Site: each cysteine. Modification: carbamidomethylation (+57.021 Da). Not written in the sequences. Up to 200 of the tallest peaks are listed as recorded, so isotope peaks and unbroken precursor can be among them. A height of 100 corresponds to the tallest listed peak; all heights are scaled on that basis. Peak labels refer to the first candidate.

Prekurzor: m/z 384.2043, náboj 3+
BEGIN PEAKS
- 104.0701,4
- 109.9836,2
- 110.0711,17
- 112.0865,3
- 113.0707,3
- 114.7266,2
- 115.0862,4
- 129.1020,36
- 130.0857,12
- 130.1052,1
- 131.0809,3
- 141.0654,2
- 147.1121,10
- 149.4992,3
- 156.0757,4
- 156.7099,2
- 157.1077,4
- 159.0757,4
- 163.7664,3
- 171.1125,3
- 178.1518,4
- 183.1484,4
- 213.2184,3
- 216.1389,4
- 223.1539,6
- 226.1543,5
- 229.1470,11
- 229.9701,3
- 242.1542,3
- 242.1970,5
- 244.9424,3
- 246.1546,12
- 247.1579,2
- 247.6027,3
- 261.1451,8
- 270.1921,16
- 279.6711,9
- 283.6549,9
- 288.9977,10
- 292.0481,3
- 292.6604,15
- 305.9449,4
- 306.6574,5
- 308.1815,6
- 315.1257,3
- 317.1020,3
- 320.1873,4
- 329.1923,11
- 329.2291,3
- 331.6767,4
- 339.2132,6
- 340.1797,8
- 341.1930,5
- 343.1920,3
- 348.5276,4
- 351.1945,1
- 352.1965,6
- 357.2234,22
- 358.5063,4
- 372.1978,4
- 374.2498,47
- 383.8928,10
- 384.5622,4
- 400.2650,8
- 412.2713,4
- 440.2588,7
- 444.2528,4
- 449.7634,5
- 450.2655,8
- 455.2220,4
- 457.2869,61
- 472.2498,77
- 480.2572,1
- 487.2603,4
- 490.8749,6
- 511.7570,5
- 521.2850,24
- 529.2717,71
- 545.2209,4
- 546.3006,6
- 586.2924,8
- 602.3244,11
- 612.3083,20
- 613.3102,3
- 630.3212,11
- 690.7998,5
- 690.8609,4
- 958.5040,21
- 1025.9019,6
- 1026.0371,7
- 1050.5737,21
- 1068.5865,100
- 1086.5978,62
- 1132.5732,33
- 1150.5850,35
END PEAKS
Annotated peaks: 147.11 -> y1 | 374.25 -> y3 | 521.29 -> y4 | 261.15 -> y4 2+ | 340.18 -> y6 2+ | 270.19 -> b2 | 357.22 -> b3 | 472.25 -> b4 | 529.27 -> b5 | 630.32 -> b6 | 129.10 -> y1-H2O | 130.09 -> y1-NH3 | 457.29 -> y4-CH4SO | 229.15 -> y4-CH4SO 2+ | 308.18 -> y6-CH4SO 2+ | 339.21 -> b3-H2O | 455.22 -> b4-NH3 | 612.31 -> b6-H2O | 306.66 -> b6-H2O 2+ | 242.20 -> a2 | 329.23 -> a3 | 444.25 -> a4 | 602.32 -> a6 | 112.09 -> Imm-R-NH3 | 130.11 -> y1-H2O M+1 | 613.31 -> b6-H2O M+1
Matches:
1. RLSDGTM(ox)ARK (99%)
PTMs: oxidation on M7
Calculated mass: 1149.5924 Da
Explained intensity: 45%
Bond coverage: 7 of 9
Protein match: DNA (cytosine-5)-methyltransferase 1 (DNMT1, P26358)

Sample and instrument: Species: Homo sapiens. The sample: strain: Jurkat; material: cells; health: T-cell acute lymphoblastic leukemia; treatment: lysis with Triton X-100; dose: 0.113% (w/v); detergent concentration: high relative to critical micelle concentration; extract: HLA class I immunoprecipitation (W6/32); fraction: pooled odd fractions. The peptides were measured without protease digestion. Run on Orbitrap Fusion Lumos.